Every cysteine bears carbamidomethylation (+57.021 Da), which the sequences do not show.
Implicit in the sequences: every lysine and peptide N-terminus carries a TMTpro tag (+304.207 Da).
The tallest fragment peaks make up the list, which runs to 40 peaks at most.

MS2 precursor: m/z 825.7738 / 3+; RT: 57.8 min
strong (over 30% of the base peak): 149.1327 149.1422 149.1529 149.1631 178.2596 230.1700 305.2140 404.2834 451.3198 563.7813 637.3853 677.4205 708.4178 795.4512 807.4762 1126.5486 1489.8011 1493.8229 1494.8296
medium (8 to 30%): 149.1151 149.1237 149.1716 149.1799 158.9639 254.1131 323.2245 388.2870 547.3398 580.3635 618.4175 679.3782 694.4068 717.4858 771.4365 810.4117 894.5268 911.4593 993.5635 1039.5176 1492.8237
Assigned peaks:
- tag ion, 305.2140
- y1, 451.3198
- y2, 580.3635
- y3, 637.3853
- b3, 679.3782
- y4, 708.4178
- y5, 795.4512
- b4, 810.4117
- y6, 894.5268
- b5, 911.4593
- b6, 1039.5176
- b7, 1126.5486
Likeliest peptide: NIM[Oxidation]MTQSPSSLAVSAGEK
P(correct): 95%
Modifications: oxidation on M3; Backbone bonds with an ion: 11 of 17; Source protein: Immunoglobulin kappa chain variable 8-27 (Igkv8-27, A0A0G2JF28); Residues: 21-38; Order not fixed by the main ion series: N1-M3, P8-A12

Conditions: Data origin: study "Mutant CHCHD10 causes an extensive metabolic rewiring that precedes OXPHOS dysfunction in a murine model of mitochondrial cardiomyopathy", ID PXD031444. Sampled organism(s): Mus musculus. Experimental condition: material: heart. Proteolytic enzyme: trypsin. Spectra from Orbitrap Fusion Lumos, fragmentation method HCD.